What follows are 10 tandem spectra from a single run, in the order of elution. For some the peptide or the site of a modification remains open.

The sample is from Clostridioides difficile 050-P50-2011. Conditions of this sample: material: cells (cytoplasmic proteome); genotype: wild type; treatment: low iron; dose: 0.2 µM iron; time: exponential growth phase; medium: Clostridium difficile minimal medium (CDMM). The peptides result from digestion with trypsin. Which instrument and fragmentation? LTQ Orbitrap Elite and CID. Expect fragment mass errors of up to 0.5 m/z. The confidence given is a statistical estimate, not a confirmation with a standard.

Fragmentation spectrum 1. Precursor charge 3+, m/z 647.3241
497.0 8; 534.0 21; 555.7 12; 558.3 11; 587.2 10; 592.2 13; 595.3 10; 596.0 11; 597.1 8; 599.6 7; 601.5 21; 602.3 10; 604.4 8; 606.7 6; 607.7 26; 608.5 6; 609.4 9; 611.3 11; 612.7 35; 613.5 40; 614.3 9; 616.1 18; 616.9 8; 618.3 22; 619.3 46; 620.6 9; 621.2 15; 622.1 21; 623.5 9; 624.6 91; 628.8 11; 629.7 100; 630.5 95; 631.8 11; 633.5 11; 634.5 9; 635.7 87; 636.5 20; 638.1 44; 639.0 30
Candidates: unknown
Neutral mass: 1938.950 Da

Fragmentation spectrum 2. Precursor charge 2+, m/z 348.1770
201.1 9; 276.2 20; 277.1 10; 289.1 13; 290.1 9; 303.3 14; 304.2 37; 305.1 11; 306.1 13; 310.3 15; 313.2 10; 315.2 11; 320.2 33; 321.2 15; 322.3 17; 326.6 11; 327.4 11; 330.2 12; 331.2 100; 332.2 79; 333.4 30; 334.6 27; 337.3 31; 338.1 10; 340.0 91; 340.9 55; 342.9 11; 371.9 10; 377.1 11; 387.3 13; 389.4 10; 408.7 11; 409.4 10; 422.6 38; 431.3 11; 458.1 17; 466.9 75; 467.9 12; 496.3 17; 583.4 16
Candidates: not identified
Neutral mass: 694.339 Da

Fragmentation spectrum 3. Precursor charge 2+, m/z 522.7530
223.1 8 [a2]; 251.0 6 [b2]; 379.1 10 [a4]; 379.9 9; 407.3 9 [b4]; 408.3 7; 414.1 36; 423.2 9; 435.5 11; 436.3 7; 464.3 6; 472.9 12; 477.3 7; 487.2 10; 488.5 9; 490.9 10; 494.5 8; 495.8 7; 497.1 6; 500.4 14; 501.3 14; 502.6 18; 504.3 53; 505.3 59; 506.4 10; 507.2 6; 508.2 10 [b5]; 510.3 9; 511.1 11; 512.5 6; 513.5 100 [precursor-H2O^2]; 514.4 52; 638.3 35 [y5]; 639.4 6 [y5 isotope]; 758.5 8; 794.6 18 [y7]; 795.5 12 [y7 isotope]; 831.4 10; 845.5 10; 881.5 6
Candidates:
1) YSGVTFENK 50%
Neutral mass: 1043.491 Da

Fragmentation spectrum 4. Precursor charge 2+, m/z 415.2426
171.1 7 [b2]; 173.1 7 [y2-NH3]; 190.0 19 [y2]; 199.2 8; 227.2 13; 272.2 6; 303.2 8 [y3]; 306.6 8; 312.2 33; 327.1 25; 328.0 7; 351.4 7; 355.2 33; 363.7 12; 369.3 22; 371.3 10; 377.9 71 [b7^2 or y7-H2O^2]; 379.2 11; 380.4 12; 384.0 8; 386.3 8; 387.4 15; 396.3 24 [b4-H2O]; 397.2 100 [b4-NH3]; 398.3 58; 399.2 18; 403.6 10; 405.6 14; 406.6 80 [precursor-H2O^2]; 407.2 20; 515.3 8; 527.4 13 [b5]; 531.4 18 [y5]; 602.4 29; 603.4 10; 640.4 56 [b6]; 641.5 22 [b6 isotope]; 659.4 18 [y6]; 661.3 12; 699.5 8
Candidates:
1) GLKDIING 85%
2) GIKDIING 5%
Mass alone cannot separate the I and L versions.
Bond coverage: 4 of 7; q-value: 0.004; Neutral mass: 828.471 Da

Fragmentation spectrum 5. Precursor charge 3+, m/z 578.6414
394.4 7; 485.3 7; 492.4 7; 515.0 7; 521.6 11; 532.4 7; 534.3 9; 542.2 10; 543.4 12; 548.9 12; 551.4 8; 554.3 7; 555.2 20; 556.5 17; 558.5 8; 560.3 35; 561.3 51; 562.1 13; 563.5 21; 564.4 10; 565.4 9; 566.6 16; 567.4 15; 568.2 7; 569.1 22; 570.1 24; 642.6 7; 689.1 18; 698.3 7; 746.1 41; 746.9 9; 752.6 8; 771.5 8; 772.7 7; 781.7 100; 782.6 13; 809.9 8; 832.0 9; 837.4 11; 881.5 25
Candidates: no peptide assigned
Neutral mass: 1732.902 Da

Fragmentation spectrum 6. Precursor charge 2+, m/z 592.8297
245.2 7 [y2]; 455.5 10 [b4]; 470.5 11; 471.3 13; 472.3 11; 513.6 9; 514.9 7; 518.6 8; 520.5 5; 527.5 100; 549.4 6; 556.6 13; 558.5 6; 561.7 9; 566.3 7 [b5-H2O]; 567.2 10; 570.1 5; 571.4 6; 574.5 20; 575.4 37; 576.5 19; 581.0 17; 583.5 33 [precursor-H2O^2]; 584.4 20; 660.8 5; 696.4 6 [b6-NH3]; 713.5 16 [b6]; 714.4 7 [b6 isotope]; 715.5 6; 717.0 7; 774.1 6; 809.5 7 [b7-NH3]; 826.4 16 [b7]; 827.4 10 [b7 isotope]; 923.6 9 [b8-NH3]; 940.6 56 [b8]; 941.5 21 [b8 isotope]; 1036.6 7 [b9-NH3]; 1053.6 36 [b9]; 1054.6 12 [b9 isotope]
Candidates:
1) ILNNEELNLI 98%
Bond coverage: 5 of 9; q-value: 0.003; Protein match: Phosphomethylpyrimidine synthase (thiC, Q186R0); Neutral mass: 1183.645 Da

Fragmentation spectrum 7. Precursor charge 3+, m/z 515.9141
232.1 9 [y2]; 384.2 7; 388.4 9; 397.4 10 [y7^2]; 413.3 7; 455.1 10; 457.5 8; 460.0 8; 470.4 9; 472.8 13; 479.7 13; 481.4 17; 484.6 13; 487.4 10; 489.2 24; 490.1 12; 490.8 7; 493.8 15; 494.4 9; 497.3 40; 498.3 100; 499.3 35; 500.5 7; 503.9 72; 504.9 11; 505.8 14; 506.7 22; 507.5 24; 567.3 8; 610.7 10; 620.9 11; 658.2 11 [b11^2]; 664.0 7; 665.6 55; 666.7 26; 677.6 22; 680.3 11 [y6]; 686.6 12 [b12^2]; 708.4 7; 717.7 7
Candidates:
1) FEFLESLDTMTGR 45%
Neutral mass: 1544.720 Da

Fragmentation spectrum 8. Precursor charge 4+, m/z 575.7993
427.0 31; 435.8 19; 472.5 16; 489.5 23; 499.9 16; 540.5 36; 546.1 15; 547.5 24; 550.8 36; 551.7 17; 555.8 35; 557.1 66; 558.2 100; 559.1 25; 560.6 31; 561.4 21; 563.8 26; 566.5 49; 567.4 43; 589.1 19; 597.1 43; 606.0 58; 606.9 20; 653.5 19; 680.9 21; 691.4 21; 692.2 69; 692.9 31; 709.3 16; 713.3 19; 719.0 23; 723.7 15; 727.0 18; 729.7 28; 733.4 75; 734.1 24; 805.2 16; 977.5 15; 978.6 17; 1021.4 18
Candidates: no confident match
Neutral mass: 2299.168 Da

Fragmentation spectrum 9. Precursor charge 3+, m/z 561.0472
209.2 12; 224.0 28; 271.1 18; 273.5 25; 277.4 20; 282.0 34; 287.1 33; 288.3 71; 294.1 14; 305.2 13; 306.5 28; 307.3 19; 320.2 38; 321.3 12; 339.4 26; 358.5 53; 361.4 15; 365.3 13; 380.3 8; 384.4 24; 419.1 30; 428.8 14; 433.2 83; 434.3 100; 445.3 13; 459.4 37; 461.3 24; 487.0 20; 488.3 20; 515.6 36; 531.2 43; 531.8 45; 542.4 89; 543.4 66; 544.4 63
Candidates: no peptide assigned
Neutral mass: 1680.120 Da

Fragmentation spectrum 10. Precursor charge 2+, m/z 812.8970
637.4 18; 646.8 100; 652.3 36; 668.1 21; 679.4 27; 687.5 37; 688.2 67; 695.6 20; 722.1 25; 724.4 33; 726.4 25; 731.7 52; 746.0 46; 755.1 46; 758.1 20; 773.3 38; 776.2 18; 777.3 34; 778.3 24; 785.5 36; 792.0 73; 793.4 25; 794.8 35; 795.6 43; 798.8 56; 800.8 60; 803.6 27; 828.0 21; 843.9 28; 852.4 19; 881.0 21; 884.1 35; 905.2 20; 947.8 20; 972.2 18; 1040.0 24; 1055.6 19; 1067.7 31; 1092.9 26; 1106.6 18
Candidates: unidentified
Neutral mass: 1623.779 Da